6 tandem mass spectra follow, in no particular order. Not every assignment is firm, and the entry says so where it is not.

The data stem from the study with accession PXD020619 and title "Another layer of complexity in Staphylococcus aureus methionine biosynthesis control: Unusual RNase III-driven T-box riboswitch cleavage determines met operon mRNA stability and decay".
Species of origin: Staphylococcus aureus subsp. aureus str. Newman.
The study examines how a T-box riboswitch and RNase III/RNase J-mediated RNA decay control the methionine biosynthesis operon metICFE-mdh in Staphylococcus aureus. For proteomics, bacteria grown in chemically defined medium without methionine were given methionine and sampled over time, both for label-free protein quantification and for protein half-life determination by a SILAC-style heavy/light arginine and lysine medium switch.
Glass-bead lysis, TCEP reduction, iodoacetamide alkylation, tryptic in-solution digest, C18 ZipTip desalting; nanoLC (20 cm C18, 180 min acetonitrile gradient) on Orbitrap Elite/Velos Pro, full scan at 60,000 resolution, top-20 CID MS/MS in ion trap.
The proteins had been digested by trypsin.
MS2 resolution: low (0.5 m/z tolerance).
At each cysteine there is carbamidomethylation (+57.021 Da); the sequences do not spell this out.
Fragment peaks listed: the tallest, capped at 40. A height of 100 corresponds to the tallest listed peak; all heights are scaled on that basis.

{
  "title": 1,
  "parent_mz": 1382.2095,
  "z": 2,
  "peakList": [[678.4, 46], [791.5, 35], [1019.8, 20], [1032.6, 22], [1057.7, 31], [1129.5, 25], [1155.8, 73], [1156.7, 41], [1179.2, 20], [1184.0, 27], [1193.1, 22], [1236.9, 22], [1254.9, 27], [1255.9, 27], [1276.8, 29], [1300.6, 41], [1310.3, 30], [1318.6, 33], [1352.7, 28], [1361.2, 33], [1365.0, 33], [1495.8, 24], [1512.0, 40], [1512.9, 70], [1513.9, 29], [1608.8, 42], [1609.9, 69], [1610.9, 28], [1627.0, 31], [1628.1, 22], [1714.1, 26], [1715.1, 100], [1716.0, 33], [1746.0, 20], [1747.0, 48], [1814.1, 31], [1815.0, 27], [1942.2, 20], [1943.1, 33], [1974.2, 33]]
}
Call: VLYMTVDEVSDEKVHNIITTLSEK (fairly high, 90%)
PTMs: none; Monoisotopic mass: 2762.4048 Da; Species: Staphylococcus aureus; Neutral mass: 2762.404 Da; Order not fixed by the main ion series: V1-M4, T5-D7, E8-V9, E12-K13, N16-I17, T19-K24
Annotated peaks:
ion	m/z
y6	678.4
y7	791.5
b9-H2O	1032.6
y20 2+	1129.5
y10	1155.8
y10 M+1	1156.7
y11-H2O	1236.9
y11	1254.9
y13	1512.0
b14	1608.8
y14-NH3	1609.9
y14-NH3 M+1	1610.9
y14	1627.0
y14 M+1	1628.1
y15	1714.1
b15	1746.0
y17	1942.2

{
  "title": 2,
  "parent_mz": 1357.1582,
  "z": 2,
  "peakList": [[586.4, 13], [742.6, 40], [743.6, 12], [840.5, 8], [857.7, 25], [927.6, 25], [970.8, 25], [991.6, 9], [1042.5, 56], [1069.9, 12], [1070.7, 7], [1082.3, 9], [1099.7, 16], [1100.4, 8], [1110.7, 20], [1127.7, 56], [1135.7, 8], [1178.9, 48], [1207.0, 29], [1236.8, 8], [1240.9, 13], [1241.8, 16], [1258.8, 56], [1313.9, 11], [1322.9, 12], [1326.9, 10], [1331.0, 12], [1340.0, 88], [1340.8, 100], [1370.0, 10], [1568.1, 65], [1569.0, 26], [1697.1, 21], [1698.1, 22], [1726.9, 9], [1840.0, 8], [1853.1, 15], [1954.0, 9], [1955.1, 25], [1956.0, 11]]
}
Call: QNDSADTEGVEPTYHVLDLQNVLR (high, 99%)
PTMs: none; Monoisotopic mass: 2712.2991 Da; Species: Staphylococcus aureus; Neutral mass: 2712.302 Da; Order not fixed by the main ion series: Q1-D3, S4-A5, G9-V10, P12-T13, L19-R24
Annotated peaks:
ion	m/z
y6	742.6
y6 M+1	743.6
y7	857.7
y8	970.8
y17 2+	991.6
y18 2+	1042.5
y9	1069.9
y9 M+1	1070.7
y19 2+	1099.7
y21 2+	1178.9
y10	1207.0
b13-H2O	1326.9
y11	1370.0
y13	1568.1
y13 M+1	1569.0
y14	1697.1
y14 M+1	1698.1
b16-NH3	1726.9
b17-NH3	1840.0
y16	1853.1
b18-H2O	1954.0
b18-NH3	1955.1
b18-NH3 M+1	1956.0

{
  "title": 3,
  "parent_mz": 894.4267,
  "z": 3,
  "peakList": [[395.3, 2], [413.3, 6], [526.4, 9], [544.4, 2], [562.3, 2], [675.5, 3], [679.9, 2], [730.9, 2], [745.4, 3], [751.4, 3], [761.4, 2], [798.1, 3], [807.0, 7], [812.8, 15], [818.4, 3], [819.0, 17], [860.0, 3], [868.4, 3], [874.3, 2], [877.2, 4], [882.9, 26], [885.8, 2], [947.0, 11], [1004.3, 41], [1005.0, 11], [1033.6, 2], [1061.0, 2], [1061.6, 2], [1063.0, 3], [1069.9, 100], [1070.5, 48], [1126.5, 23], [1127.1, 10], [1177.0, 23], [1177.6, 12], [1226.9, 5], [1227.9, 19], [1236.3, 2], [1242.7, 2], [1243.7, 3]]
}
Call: DITTIMDNGEAYGYATDKIVEYAK (low, 60%)
Neutral mass: 2680.258 Da
Annotated peaks:
ion	m/z
b4-H2O	413.3
b5-H2O	526.4
b5	544.4
b6	675.5
y22-H2O 3+ or y22-NH3 3+	812.8
y18 2+	1004.3
y19 2+	1069.9
y20 2+	1126.5
y21 2+	1177.0
y22 2+	1226.9

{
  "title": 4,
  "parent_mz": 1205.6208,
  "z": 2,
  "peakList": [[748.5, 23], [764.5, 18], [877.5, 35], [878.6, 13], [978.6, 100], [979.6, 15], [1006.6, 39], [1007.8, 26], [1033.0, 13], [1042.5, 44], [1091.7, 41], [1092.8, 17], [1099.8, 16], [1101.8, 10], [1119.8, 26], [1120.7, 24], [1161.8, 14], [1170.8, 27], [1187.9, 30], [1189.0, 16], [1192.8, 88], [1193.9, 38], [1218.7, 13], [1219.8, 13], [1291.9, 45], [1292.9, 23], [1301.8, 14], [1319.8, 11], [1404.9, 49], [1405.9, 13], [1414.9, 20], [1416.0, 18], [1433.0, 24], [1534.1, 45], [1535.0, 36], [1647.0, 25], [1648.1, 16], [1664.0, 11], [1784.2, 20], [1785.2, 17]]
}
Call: VLDNGQHLELVTITESGGQFPR (high, 99%)
PTMs: none; Monoisotopic mass: 2409.2288 Da; Species: Staphylococcus aureus; Neutral mass: 2409.227 Da; Order not fixed by the main ion series: V1-L2, N4-Q6, S16-R22
Annotated peaks:
ion	m/z
y7	748.5
b7	764.5
y8	877.5
y8 M+1	878.6
y9	978.6
y9 M+1	979.6
b9	1006.6
b9 M+1	1007.8
y19 2+	1042.5
y10	1091.7
y10 M+1	1092.8
y20 2+	1099.8
b10-H2O	1101.8
b10	1119.8
y11	1192.8
y11 M+1	1193.9
b11	1218.7
y12	1291.9
y12 M+1	1292.9
b12-H2O	1301.8
b12	1319.8
y13	1404.9
y13 M+1	1405.9
b13-H2O	1414.9
b13-H2O M+1	1416.0
b13	1433.0
y14	1534.1
y14 M+1	1535.0
y15	1647.0
y15 M+1	1648.1
y16	1784.2
y16 M+1	1785.2

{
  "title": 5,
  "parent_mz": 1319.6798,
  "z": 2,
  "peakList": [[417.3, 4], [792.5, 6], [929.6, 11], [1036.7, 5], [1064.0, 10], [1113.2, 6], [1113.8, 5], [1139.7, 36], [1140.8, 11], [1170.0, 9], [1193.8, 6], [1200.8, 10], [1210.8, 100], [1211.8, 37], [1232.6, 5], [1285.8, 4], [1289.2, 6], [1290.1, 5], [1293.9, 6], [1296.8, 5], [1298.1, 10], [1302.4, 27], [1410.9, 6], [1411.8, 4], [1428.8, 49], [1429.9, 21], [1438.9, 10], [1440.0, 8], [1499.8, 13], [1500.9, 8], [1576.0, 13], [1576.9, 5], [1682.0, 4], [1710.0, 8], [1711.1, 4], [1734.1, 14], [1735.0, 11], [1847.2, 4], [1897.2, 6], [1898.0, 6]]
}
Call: WNIVTQYGTHIDAPIHFVENKR (high, 99%)
PTMs: none; Monoisotopic mass: 2637.3452 Da; Species: Staphylococcus aureus; Neutral mass: 2637.345 Da; Order not fixed by the main ion series: W1-N2, T5-Q6, G8-T9, I11-D12, P14-I15, F17-E19, N20-R22
Annotated peaks:
ion	m/z
y3	417.3
y6	792.5
y7	929.6
y18 2+	1064.0
y19 2+	1113.2
y9	1139.7
y9 M+1	1140.8
y20 2+	1170.0
y10-NH3	1193.8
b10	1200.8
y10	1210.8
y10 M+1	1211.8
a11	1285.8
b11-NH3	1296.8
b12-H2O	1410.9
b12	1428.8
b12 M+1	1429.9
y12	1438.9
y12 M+1	1440.0
b13	1499.8
b13 M+1	1500.9
y13	1576.0
y13 M+1	1576.9
a15	1682.0
b15	1710.0
b15 M+1	1711.1
y15	1734.1
y15 M+1	1735.0
b16	1847.2
y16	1897.2
y16 M+1	1898.0

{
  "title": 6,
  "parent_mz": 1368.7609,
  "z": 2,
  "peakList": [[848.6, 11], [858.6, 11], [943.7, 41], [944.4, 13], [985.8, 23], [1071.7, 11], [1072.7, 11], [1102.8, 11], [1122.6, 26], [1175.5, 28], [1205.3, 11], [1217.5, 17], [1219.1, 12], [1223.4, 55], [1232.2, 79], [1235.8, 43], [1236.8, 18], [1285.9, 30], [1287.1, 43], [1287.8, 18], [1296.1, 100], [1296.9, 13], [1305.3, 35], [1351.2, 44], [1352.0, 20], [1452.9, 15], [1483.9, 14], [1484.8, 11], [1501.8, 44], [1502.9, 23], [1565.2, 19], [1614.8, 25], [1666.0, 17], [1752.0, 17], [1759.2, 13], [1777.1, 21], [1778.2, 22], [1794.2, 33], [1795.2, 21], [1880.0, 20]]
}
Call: KISKEELDQTLTDLHKENLLLQK (high, 99%)
PTMs: none; Monoisotopic mass: 2735.5069 Da; Species: Staphylococcus aureus; Neutral mass: 2735.507 Da; Order not fixed by the main ion series: K1-D8, E17-L20, L21-K23
Annotated peaks:
ion	m/z
b8	943.7
y8	985.8
b9	1071.7
y9	1122.6
b20 2+	1175.5
y10	1235.8
y10 M+1	1236.8
b11	1285.9
b22 2+ or y22-H2O 2+	1296.1
y11	1351.2
b13-H2O	1483.9
b13-H2O M+1	1484.8
b13	1501.8
b13 M+1	1502.9
y13	1565.2
b14	1614.8
y14	1666.0
b15	1752.0
y15-NH3	1777.1
y15-NH3 M+1	1778.2
y15	1794.2
y15 M+1	1795.2
b16	1880.0